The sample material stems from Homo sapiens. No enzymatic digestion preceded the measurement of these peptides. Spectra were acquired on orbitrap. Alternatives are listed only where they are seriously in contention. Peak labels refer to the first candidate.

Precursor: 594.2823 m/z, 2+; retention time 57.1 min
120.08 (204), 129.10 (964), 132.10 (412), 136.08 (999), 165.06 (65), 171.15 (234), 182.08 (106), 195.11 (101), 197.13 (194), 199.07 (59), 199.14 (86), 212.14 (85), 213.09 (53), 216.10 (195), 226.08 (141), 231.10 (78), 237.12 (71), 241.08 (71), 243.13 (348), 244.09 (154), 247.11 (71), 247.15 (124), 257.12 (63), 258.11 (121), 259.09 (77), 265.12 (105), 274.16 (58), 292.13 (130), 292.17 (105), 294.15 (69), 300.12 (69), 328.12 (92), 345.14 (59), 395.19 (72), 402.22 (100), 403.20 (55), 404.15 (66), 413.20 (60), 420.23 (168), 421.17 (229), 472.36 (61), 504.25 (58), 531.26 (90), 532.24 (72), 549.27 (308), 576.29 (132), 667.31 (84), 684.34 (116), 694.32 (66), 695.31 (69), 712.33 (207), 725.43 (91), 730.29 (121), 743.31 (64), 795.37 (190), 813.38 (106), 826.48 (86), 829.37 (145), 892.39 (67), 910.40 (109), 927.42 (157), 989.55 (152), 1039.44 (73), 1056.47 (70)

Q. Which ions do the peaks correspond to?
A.
* 132.10 = y1 +L
* 292.17 = b2 +KY
* 420.23 = b3 +Q
* 549.27 = b4 +E
* 712.33 = b5 +Y
* 813.38 = b6 +T
* 927.42 = b7 +N
* 1056.47 = b8 +E
* 243.13 = y2-18
* 274.16 = b2-18
* 402.22 = b3-18
* 403.20 = b3-17
* 531.26 = b4-18
* 532.24 = b4-17
* 694.32 = b5-18
* 695.31 = b5-17
* 795.37 = b6-18
* 910.40 = b7-17
* 1039.44 = b8-17
* 684.34 = a5
* 216.10 = TN internal
* 226.08 = NE-18 internal
* 237.12 = YT-28 internal
* 244.09 = NE internal
* 247.11 = YT-18 internal
* 258.11 = QE internal
* 265.12 = YT internal
* 292.13 = YQ internal
* 345.14 = TNE internal
* 421.17 = YQE internal
* 136.08 = imm Y

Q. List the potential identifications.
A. KYQEYTNEL (0.99)

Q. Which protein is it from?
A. Serine/threonine-protein kinase TBK1 (TBK1, Q9UHD2), residues 646 to 654.

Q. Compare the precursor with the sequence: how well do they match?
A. A theoretical m/z of 594.2826 puts the error at -0.5 ppm.

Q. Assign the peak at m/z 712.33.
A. The peak at m/z 712.33 comes from b5, that is, the first 5 residues (KYQEY), charge 1+.